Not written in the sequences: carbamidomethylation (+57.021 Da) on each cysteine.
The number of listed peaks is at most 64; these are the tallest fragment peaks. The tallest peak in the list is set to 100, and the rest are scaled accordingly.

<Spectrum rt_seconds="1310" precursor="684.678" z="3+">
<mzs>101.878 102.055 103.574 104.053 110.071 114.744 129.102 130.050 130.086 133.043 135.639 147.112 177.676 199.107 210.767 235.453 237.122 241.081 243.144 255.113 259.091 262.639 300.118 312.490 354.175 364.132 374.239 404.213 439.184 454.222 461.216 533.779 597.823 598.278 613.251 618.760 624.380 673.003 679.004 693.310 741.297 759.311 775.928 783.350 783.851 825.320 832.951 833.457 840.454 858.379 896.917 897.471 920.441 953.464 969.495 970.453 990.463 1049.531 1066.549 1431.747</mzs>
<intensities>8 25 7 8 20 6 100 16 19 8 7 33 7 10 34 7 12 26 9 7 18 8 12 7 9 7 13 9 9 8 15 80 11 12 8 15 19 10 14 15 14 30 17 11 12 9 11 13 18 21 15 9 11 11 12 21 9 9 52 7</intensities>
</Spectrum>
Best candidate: [Acetyl]-SEENKEVKPESEHINLK
Reliability: 0.99
PTMs: acetylation on the N-terminus
Chemical formula: C87H142N24O33
Calculated monoisotopic mass: 2051.0171 Da
Backbone bonds with an ion: 14 of 16
Source protein: Small ubiquitin-related modifier (LOC116302933, A0A6P8IMG7)
Observed mass: 2051.012 Da
What each peak is: y1-H2O 129.102 | y9++ 533.779 | y9 1066.549 | y1 147.112 | b6 759.311 | b2-H2O 241.081 | a1 102.055 | b7 858.379 | immonium H 110.071 | y5 624.380 | y1-NH3 130.086 | y7 840.454 | b2 259.091 | y13++ 775.928 | b1 130.050 | b15++ 896.917 | b6-H2O 741.297 | p-NH3+++ 679.004 | y3 374.239 | y14++ iso1 833.457 | b13++ iso1 783.851 | b10-NH3++ 598.278 | y8 969.495 | y10++ 597.823 | b16++ 953.464 | b13++ 783.350 | y14++ 832.951 | y9-NH3 1049.531 | internal NK 243.144 | y15++ 897.471

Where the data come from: Sample organism: Actinia fragacea. SDT lysis with sonication (tissues homogenised), FASP with trypsin digestion, C18 desalting; nano-LC-MS/MS on PepMap C18 column, Q Exactive HF, positive mode, data-dependent top-15 acquisition. Sample details: extract: SDT buffer protein extract, trypsin digest. For digestion, trypsin was used. The peptides were measured on Q Exactive HF.